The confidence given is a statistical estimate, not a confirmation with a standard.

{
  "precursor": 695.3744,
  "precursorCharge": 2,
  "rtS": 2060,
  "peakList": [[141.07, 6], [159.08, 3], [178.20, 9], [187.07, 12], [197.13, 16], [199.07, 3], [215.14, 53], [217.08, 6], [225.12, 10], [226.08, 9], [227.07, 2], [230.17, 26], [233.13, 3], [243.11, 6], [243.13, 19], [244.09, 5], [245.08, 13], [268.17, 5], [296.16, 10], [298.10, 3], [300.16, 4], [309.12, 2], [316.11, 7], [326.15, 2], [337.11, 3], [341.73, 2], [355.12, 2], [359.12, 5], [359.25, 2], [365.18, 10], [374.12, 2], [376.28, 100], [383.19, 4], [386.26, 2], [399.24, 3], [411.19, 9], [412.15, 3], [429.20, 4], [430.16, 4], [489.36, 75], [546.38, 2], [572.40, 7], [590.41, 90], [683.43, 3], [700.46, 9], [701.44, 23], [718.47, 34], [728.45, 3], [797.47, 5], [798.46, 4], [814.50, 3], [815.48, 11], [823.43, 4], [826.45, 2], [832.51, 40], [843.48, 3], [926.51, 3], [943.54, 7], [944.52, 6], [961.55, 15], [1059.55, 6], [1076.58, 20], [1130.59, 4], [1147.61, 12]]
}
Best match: ELADENQTLK(+229.16)
Assignment confidence: 99%
Next best: n/a
Mass error: -0.6 ppm
Explained intensity: 86%
Bonds covered: 8 of 9
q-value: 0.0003
Measured neutral mass: 1388.734 Da
Order not shown by the fragments: E1-L2
Peak annotations: 376.28 (y1), 489.36 (y2), 590.41 (y3), 718.47 (y4), 832.51 (y5), 961.55 (y6), 1076.58 (y7), 1147.61 (y8), 243.13 (b2), 429.20 (b4), 359.25 (y1-NH3), 572.40 (y3-H2O), 700.46 (y4-H2O), 701.44 (y4-NH3), 814.50 (y5-H2O), 815.48 (y5-NH3), 943.54 (y6-H2O), 944.52 (y6-NH3), 1059.55 (y7-NH3), 1130.59 (y8-NH3), 225.12 (b2-H2O), 296.16 (b3-H2O), 411.19 (b4-H2O), 215.14 (a2), 159.08 (int. AD-CO), 187.07 (int. AD), 217.08 (int. DE-CO), 226.08 (int. EN-H2O), 227.07 (int. DE-H2O), 243.11 (int. NQ), 244.09 (int. EN), 245.08 (int. DE), 298.10 (int. ADE-H2O), 300.16 (int. LAD), 316.11 (int. ADE), 359.12 (int. DEN), 430.16 (int. ADEN), 230.17 (tag ion)

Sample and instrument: Derived from Mus musculus. Experimental condition: run type: fraction series; material: liver; genotype: Hlcs floxed; time: 24 h fasted; tmt mix: eGFP-injected control and iCre-injected Hlcs liver knockout; fraction: 13. Peptides were produced with trypsin as the protease. Acquisition details: instrument Orbitrap Fusion Lumos, fragmentation HCD.